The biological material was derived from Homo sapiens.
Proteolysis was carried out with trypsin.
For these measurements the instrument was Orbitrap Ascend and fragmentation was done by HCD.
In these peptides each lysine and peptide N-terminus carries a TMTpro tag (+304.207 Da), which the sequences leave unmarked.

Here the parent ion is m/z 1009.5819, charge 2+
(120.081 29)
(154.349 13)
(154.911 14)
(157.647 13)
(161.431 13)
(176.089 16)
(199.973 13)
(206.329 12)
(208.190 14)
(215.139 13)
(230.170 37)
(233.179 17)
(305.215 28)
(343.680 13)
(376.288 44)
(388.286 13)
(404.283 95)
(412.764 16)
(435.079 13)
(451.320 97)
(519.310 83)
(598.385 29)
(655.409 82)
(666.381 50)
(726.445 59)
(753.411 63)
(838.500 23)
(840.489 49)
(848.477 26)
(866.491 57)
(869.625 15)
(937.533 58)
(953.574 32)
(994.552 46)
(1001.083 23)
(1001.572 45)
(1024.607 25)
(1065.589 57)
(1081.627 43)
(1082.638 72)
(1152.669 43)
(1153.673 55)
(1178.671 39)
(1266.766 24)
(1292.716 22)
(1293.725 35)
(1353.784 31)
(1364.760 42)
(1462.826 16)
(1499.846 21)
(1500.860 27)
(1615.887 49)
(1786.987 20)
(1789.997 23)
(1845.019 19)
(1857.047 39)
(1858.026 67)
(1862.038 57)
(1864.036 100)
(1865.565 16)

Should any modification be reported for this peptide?
Modifications to report: none.

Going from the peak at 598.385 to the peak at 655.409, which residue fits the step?
Spacing 57.024 -> glycine (G), residue mass 57.021.

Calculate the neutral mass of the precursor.
2017.149 Da [(m/z − 1.00728) × 2].

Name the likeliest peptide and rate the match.
VDFSLAGALNAGFK (99%)

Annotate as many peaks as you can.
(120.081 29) imm(F)
(154.349 13) ?
(154.911 14) ?
(157.647 13) ?
(161.431 13) ?
(176.089 16) ?
(199.973 13) ?
(206.329 12) ?
(208.190 14) ?
(215.139 13) ?
(230.170 37) ?
(233.179 17) ?
(305.215 28) cleaved tag
(343.680 13) ?
(376.288 44) a1
(388.286 13) ?
(404.283 95) b1
(412.764 16) ?
(435.079 13) ?
(451.320 97) y1
(519.310 83) b2
(598.385 29) y2
(655.409 82) y3
(666.381 50) b3
(726.445 59) y4
(753.411 63) b4
(838.500 23) a5
(840.489 49) y5
(848.477 26) b5-H2O
(866.491 57) b5
(869.625 15) ?
(937.533 58) b6
(953.574 32) y6
(994.552 46) b7
(1001.083 23) ?
(1001.572 45) ?
(1024.607 25) y7
(1065.589 57) b8
(1081.627 43) y8
(1082.638 72) ?
(1152.669 43) y9
(1153.673 55) y9 isotope
(1178.671 39) b9
(1266.766 24) ?
(1292.716 22) b10
(1293.725 35) ?
(1353.784 31) ?
(1364.760 42) ?
(1462.826 16) ?
(1499.846 21) y12
(1500.860 27) y12 isotope
(1615.887 49) ?
(1786.987 20) ?
(1789.997 23) ?
(1845.019 19) ?
(1857.047 39) ?
(1858.026 67) ?
(1862.038 57) ?
(1864.036 100) ?
(1865.565 16) ?

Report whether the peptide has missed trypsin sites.
Zero.

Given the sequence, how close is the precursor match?
The m/z calculates to 1009.5820, so the error is -0.1 ppm.

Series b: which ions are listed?
b1, b2, b3, b4, b5, b6, b7, b8, b9 and b10.

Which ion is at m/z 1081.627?
What appears at m/z 1081.627 is y8, namely the last 8 residues (GALNAGFK), charge 1+.